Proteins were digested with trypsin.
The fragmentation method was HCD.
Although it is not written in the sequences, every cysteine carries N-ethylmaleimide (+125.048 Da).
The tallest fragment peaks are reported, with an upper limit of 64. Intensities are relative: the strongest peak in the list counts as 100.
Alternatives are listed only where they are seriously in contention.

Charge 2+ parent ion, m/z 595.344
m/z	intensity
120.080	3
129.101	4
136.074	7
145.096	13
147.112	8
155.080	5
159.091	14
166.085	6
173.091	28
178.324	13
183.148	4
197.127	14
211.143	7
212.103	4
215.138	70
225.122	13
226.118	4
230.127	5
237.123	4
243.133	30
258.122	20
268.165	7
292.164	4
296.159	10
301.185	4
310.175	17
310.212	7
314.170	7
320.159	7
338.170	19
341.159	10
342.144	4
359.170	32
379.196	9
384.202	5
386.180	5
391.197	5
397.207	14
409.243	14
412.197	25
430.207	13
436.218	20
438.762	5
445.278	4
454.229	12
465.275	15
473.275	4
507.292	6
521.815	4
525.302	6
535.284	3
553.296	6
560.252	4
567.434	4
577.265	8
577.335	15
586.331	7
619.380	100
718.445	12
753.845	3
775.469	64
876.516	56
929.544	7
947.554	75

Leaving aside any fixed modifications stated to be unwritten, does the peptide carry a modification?
Nope.

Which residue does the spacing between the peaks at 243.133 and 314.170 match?
Gap 71.037: alanine (A), residue mass 71.037.

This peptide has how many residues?
Residue count: 11.

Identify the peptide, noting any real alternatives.
ELATGVPIVYK (99%)

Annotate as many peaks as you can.
129.101 y1-H2O | 136.074 immonium Y | 145.096 int AT-CO | 147.112 y1 | 155.080 int AT-H2O | 173.091 int AT | 183.148 int PI-CO | 197.127 int VP | 211.143 int PI | 215.138 a2 | 225.122 b2-H2O | 243.133 b2 | 292.164 y2-H2O | 296.159 b3-H2O | 310.175 y2 | 310.212 int VPI | 314.170 b3 | 397.207 b4-H2O | 409.243 y3 | 438.762 y8++ | 454.229 b5-H2O | 465.275 y9-H2O++ | 473.275 int PIVY | 521.815 y10-H2O++ | 553.296 b6-H2O | 619.380 y5 | 718.445 y6 | 775.469 y7 | 876.516 y8 | 929.544 y9-H2O | 947.554 y9

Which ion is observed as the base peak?
m/z: 619.380 | Ion: y5 | Description: the last 5 residues (PIVYK), charge 1+

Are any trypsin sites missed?
No site was missed.

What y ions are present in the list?
y1, y2, y3, y5, y6, y7, y8 and y9.